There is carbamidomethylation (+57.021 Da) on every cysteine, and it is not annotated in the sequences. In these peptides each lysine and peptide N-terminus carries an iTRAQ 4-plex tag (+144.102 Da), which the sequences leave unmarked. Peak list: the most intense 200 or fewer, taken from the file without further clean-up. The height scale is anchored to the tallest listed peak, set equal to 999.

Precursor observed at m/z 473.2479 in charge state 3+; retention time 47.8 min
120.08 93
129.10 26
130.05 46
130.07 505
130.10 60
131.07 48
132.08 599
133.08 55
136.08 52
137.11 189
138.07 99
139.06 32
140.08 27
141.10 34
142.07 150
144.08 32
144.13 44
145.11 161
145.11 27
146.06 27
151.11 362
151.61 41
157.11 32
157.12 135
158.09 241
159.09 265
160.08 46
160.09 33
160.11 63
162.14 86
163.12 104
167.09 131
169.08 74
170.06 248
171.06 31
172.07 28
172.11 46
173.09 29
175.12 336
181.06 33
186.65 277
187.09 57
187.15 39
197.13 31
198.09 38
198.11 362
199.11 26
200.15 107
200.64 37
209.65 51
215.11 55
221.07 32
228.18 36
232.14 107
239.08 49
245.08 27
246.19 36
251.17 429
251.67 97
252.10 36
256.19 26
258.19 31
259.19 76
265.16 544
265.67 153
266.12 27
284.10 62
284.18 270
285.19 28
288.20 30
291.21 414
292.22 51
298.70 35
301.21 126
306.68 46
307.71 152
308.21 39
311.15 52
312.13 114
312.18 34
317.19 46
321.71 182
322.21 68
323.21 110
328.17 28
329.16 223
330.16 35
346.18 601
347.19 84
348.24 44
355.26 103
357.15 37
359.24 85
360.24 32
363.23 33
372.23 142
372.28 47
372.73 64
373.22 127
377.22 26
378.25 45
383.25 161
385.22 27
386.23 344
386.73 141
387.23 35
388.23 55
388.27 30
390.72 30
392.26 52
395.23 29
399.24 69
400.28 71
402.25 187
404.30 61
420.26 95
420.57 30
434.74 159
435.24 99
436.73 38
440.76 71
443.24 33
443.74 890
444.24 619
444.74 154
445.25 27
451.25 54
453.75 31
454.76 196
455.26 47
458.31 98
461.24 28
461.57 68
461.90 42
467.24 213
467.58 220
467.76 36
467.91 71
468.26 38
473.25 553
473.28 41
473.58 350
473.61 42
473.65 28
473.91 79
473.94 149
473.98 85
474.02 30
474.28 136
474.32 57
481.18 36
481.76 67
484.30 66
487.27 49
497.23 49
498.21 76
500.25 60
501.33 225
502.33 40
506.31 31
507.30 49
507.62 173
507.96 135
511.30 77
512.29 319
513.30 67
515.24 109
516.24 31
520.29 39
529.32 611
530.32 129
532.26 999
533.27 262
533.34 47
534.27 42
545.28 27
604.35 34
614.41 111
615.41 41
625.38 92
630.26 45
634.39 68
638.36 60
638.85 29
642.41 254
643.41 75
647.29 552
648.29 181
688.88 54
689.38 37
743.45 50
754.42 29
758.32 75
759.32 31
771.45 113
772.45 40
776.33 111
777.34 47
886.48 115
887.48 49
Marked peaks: {"145.11": "tag ion", "151.11": "b1^2", "151.61": "b1^2 M+1", "157.11": "y1-H2O", "158.09": "y1-NH3", "159.09": "immonium W", "160.09": "immonium W M+1", "172.07": "int(NG)", "175.12": "y1", "200.64": "b2^2", "215.11": "y2-NH3", "232.14": "y2", "245.08": "int(ED)", "265.16": "b3^2", "265.67": "b3^2 M+1", "301.21": "b1", "321.71": "b4^2", "322.21": "b4^2 M+1", "328.17": "y3-H2O", "329.16": "y3-NH3", "330.16": "y3-NH3 M+1", "346.18": "y3", "347.19": "y3 M+1", "372.28": "a2", "377.22": "b5-H2O^2", "383.25": "b2-NH3", "386.23": "b5^2", "386.73": "b5^2 M+1", "387.23": "b5^2 M+2", "400.28": "b2", "434.74": "b6-H2O^2", "435.24": "b6-H2O^2 M+1", "443.74": "b6^2", "444.24": "b6^2 M+1", "444.74": "b6^2 M+2", "445.25": "b6^2 M+3", "467.24": "parent-H2O^3", "467.58": "parent-NH3^3", "473.25": "parent^3", "473.58": "parent^3 M+1", "473.91": "parent^3 M+2", "501.33": "a3", "502.33": "a3 M+1", "512.29": "b3-NH3", "513.30": "b3-NH3 M+1", "515.24": "y4-NH3", "516.24": "y4-NH3 M+1", "529.32": "b3", "530.32": "b3 M+1", "532.26": "y4", "533.27": "y4 M+1", "534.27": "y4 M+2", "614.41": "a4", "615.41": "a4 M+1", "625.38": "b4-NH3", "630.26": "y5-NH3", "642.41": "b4", "643.41": "b4 M+1", "647.29": "y5", "648.29": "y5 M+1", "743.45": "a5", "754.42": "b5-NH3", "758.32": "y6-H2O", "759.32": "y6-H2O M+1", "771.45": "b5", "772.45": "b5 M+1", "776.33": "y6", "777.34": "y6 M+1", "886.48": "b6", "887.48": "b6 M+1"}
Putative peptide: RVELEDWNGR (99%)
Chemical formula: C58[13C]3H96N19[15N]O19
Monoisotopic mass: 1416.7232 Da
Error: -0.9 ppm
Bond coverage: 9 of 9
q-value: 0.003
Protein match: Fibrinogen gamma chain (FGG, P02679)
Cleavage: one end was not made by the enzyme
Residues the ladder does not order: none

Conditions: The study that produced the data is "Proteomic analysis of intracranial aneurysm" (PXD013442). The analysed material came from Homo sapiens. For digestion, trypsin was used. Setup: LTQ Orbitrap, HCD.